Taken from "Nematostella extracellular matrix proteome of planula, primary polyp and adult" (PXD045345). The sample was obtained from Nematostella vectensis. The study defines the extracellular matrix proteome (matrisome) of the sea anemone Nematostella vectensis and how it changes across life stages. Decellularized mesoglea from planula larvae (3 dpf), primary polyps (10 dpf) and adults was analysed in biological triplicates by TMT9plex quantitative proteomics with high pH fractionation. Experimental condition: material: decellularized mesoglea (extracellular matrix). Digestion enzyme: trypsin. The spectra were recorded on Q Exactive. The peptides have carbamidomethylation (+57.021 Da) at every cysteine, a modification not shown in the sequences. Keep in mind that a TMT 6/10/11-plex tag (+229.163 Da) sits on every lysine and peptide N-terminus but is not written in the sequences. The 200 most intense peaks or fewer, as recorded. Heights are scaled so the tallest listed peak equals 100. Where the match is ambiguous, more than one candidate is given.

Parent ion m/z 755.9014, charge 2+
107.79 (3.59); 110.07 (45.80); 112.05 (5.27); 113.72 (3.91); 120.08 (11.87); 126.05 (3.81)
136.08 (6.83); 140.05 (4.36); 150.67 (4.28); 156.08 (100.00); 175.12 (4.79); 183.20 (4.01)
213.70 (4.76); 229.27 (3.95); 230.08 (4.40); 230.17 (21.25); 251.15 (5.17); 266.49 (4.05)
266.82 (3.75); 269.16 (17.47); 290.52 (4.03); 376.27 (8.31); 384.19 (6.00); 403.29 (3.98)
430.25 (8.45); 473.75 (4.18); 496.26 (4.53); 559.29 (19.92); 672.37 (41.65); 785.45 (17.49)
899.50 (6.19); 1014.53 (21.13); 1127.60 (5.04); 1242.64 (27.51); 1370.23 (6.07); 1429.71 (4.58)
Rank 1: AEELINDLDLH
P(correct): 99%
Mods: only the fixed ones
Calculated monoisotopic mass: 1509.7878 Da
Precursor mass error: +0.3 ppm
Intensity explained: 77%
Source protein: Choline/carnitine acyltransferase domain-containing protein (NEMVEDRAFT_v1g982, A7T535)
Position in protein: 41-51
Species: Nematostella vectensis
Observed mass: 1509.788 Da
Fragment matches: imm H 110.07; y1 156.08; internal-ND 230.08; cleaved tag 230.17; y2-H2O 251.15; y2 269.16; y3 384.19; b2 430.25; b3 559.29; b4 672.37; b5 785.45; b6 899.50; b7 1014.53; b8 1127.60; b9 1242.64